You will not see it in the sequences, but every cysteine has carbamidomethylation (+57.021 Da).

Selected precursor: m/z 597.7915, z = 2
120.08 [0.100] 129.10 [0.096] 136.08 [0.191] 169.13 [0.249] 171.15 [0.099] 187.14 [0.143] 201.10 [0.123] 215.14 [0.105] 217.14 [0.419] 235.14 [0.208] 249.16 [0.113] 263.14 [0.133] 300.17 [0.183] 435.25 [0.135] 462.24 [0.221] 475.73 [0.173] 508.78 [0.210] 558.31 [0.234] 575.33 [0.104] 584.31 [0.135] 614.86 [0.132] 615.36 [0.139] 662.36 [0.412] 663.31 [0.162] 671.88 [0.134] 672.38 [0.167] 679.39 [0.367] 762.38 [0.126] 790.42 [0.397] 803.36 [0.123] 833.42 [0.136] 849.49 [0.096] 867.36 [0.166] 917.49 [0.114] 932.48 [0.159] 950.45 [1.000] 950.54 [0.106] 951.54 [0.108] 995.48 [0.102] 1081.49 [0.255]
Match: IMCQSLTWR
ID confidence: almost certain
Modifications: only the fixed ones; Molecular formula: C51H83N15O14S2; Bond coverage: 6 of 8; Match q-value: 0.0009; Observed mass: 1193.568 Da; Specificity: one end was not made by the enzyme
Peaks accounted for: 187.14 int(LT-CO), 215.14 int(LT), 217.14 a2, 462.24 y3, 475.73 y7^2, 575.33 y4, 662.36 y5, 790.42 y6, 950.45 y7, 1081.49 y8

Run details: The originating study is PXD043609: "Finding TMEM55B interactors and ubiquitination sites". The sample was obtained from Homo sapiens. Experimental condition: strain: U2OS; material: cells; genotype: overexpression of TMEM55B-GFP; extract: GFP immunoprecipitation, gel bands. enzyme=trypsin. Setup: Orbitrap Fusion Lumos, HCD.